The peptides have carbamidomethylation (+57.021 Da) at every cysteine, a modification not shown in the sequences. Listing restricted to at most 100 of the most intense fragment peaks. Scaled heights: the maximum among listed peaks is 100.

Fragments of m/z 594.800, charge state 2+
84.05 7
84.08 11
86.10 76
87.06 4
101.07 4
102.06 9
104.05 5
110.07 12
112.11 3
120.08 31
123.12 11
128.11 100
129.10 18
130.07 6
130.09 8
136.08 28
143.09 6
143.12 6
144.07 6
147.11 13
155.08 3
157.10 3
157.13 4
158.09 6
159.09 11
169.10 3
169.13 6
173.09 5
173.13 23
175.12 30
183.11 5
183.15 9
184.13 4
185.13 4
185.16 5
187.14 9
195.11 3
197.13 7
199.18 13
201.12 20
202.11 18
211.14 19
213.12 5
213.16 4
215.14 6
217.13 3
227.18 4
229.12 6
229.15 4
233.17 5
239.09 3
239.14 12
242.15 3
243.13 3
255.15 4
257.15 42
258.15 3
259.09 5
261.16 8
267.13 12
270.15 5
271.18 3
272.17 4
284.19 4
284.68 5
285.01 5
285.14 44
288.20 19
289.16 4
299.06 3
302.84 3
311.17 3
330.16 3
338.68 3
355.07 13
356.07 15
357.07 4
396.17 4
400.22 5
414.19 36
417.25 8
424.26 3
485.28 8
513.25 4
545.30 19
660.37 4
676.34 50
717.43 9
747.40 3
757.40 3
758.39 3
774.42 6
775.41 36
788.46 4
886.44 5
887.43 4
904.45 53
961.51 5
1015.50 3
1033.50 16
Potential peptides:
1. [Acetyl]-LEEVMQELR | 0.80
Peak identities:
- y1, 175.12
- y2, 288.20
- y3, 417.25
- y4, 545.30
- y5, 676.34
- y5++, 338.68
- y6, 775.41
- y7, 904.45
- y8, 1033.50
- b2, 285.14
- b3, 414.19
- b4, 513.25
- y1-NH3, 158.09
- y2-NH3, 271.18
- y5-NH3++, 330.16
- y6-H2O, 757.40
- y6-NH3, 758.39
- y7-H2O, 886.44
- y7-NH3, 887.43
- y8-H2O, 1015.50
- b2-H2O, 267.13
- b3-H2O, 396.17
- a1, 128.11
- a2, 257.15
- EV-CO internal, 201.12
- EL-CO internal, 215.14
- EV internal, 229.12
- EL internal, 243.13
- EE internal, 259.09
- immonium E-H2O, 84.05
- immonium L/I, 86.10
- immonium Q, 101.07
- immonium E, 102.06
- immonium M, 104.05

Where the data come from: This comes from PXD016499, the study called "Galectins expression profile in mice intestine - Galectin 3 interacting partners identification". Sample: Mus musculus. Experimental condition: strain: C57BL/6; material: jejunum enterocytes. The peptides result from digestion with trypsin. Fragmentation used: HCD.